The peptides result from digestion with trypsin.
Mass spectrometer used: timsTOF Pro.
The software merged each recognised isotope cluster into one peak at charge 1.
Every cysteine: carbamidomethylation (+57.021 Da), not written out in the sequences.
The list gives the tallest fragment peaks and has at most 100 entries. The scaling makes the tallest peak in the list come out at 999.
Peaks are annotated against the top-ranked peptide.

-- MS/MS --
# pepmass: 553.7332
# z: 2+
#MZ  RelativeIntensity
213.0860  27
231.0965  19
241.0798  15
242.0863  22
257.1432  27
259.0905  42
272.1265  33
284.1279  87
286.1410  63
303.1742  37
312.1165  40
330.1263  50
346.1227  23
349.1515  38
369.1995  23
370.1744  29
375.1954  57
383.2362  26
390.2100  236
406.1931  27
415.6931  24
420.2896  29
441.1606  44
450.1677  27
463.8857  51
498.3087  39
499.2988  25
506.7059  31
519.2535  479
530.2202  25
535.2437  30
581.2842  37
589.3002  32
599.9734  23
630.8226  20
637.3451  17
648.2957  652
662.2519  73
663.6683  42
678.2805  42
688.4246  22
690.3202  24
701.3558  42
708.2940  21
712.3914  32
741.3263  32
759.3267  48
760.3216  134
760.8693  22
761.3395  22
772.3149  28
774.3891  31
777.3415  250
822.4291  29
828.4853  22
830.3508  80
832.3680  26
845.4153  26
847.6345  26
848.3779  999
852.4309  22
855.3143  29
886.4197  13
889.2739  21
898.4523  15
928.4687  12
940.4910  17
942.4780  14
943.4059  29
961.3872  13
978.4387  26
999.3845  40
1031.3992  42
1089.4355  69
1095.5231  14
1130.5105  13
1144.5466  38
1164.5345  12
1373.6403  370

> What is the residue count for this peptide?
9 amino acid residues.

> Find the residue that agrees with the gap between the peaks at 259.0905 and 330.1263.
The gap amounts to 71.0358; the matching residue is alanine (A) at residue mass 71.0371.

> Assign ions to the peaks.
303.1742,y2
390.2100,y3
519.2535,y4
648.2957,y5
777.3415,y6
848.3779,y7
259.0905,b2
330.1263,b3
759.3267,y6-H2O
760.3216,y6-NH3
830.3508,y7-H2O
415.6931,y7-H2O²⁺
241.0798,b2-H2O
312.1165,b3-H2O
441.1606,b4-H2O
231.0965,a2
346.1227,int(EES)

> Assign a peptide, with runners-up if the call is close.
EEAEEESQR
Chance of being right: 99%
Not ruled out: nothing close

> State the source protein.
Myosin-11 (MYH11, P35749), residues 1887 to 1895.

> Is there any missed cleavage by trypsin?
None.

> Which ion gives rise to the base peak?
m/z 848.3779 is due to y7, that is, the last 7 residues (AEEESQR), charge 1+.